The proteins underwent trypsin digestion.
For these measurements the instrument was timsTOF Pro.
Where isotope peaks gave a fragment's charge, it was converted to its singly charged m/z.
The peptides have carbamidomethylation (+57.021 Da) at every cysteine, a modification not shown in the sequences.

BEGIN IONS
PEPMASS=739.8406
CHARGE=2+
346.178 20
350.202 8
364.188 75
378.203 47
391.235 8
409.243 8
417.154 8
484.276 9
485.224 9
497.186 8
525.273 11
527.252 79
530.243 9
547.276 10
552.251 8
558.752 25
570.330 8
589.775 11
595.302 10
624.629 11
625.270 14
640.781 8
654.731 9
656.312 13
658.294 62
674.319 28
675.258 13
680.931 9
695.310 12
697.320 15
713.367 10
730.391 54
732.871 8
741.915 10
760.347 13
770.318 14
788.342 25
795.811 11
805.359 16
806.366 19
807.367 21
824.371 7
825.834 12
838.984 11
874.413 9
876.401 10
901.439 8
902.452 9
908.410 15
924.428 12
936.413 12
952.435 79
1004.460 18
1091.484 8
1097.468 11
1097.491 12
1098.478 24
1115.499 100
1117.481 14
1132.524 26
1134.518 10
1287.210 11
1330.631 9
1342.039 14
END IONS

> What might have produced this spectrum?
- QQCLQFFYK[hydroxyisobutyryl]M [fairly confident]

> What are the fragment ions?
346.178 -> y2-H2O | 364.188 -> y2 | 378.203 -> int YK[hydroxyisobutyryl] | 417.154 -> b3 | 525.273 -> int FYK[hydroxyisobutyryl] | 527.252 -> y3 | 530.243 -> b4 | 656.312 -> b9-H2O²⁺ | 658.294 -> b5 | 674.319 -> y4 | 788.342 -> b6-NH3 | 805.359 -> b6 | 952.435 -> b7 | 1097.491 -> b8-H2O | 1098.478 -> b8-NH3 | 1115.499 -> b8

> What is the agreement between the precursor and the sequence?
Referenced to the computed m/z of 739.8440, the error is -4.6 ppm.

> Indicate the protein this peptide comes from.
Meprin A subunit alpha (Mep1a, P28825), residues 340 to 349.